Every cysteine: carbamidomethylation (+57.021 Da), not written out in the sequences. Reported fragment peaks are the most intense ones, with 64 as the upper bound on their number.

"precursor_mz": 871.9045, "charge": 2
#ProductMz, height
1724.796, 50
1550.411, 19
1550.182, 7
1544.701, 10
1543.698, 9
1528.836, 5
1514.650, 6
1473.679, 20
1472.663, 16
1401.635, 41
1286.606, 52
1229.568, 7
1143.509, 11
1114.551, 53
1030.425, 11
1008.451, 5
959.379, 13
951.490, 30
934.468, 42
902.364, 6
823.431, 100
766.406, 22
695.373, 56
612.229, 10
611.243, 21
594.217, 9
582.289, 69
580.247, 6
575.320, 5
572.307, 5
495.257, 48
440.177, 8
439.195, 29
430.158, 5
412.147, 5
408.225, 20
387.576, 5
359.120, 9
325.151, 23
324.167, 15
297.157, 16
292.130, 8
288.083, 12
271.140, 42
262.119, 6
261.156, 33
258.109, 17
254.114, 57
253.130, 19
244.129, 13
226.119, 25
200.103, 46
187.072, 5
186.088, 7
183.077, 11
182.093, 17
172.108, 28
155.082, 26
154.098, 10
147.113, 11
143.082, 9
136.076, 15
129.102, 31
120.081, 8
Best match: QAAADGDYQGALSSFNK (99%)
Formula: C74H111N21O28
Error: +2.1 ppm
Matched intensity: 83%
Backbone bonds with an ion: 14 of 16
Neutral mass: 1741.794 Da
Order not fixed by the main ion series: Q1-A2, G6-D7
Explained peaks:
- 823.431: y8
- 582.289: y5
- 254.114: b3-NH3
- 695.373: y6
- 1114.551: y10
- 1286.606: y12
- 495.257: y4
- 200.103: b2
- 934.468: y9-NH3
- 271.140: b3
- 1401.635: y13
- 261.156: y2
- 129.102: y1-H2O
- 951.490: y9
- 439.195: b5-H2O
- 172.108: a2
- 325.151: b4-NH3
- 766.406: y7
- 611.243: b7-H2O
- 408.225: y3
- 253.130: b3-H2O
- 258.109: internal-AAD
- 182.093: b2-H2O
- 1472.663: y14
- 324.167: b4-H2O
- 136.076: imm Y
- 244.129: y2-NH3
- 959.379: b10-H2O
- 288.083: internal-DGD
- 147.113: y1
- 1143.509: b12-H2O
- 183.077: b2-NH3
- 1030.425: b11-H2O
- 1544.701: y15 13C
- 612.229: b7-NH3
- 143.082: internal-AA
- 1543.698: y15
- 359.120: internal-ADGD
- 120.081: imm F
- 292.130: internal-YQ
- 440.177: b5-NH3
- 186.088: internal-QG
- 262.119: internal-FN
- 902.364: b9-H2O
- 187.072: internal-AD

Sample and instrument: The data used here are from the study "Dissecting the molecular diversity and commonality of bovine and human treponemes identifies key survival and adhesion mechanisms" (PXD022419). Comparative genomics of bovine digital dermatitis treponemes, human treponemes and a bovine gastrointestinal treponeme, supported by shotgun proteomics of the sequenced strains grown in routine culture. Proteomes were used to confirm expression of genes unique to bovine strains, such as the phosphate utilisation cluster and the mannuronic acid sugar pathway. Recorded for this sample: organism: Treponema phagedenis; material: cell pellet. Protease for the digest: trypsin. Analysis was carried out on Q Exactive.